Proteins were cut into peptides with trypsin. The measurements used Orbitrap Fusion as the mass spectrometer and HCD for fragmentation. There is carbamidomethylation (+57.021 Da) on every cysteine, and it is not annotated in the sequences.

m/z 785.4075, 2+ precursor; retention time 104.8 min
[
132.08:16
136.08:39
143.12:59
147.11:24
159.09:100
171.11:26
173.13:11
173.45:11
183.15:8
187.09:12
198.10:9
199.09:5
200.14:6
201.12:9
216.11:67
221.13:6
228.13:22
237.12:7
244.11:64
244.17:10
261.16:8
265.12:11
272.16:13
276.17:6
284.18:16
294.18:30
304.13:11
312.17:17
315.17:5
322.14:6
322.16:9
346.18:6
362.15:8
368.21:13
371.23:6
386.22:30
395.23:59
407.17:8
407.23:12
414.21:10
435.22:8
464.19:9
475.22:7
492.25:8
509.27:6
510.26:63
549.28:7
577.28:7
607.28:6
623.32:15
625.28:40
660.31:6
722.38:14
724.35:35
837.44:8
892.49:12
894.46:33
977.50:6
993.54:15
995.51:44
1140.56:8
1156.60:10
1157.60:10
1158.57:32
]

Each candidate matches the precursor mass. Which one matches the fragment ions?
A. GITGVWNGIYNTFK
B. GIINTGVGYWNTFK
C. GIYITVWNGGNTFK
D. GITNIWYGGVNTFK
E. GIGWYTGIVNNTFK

Result: E, GIGWYTGIVNNTFK. Counting the matched b and y ions gives 6 for A, 5 for B, 6 for C, 7 for D and 13 for E.

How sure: 0.99
Annotated peaks: 147.11 y1 | 294.18 y2 | 395.23 y3 | 509.27 y4 | 623.32 y5 | 722.38 y6 | 892.49 y8 | 993.54 y9 | 1156.60 y10 | 171.11 b2 | 228.13 b3 | 414.21 b4 | 577.28 b5 | 276.17 y2-H2O | 492.25 y4-NH3 | 660.31 b6-H2O | 1158.57 b11-NH3 | 143.12 a2 | 200.14 a3 | 386.22 a4 | 549.28 a5 | 216.11 int(GW-CO) | 237.12 int(YT-CO) | 244.11 int(GW) | 265.12 int(YT) | 272.16 int(TGI) | 304.13 int(YTG-H2O) | 322.14 int(YTG) | 371.23 int(TGIV) | 407.17 int(GWY) | 435.22 int(YTGI) | 136.08 immonium Y | 159.09 immonium W | 1157.60 y10 M+1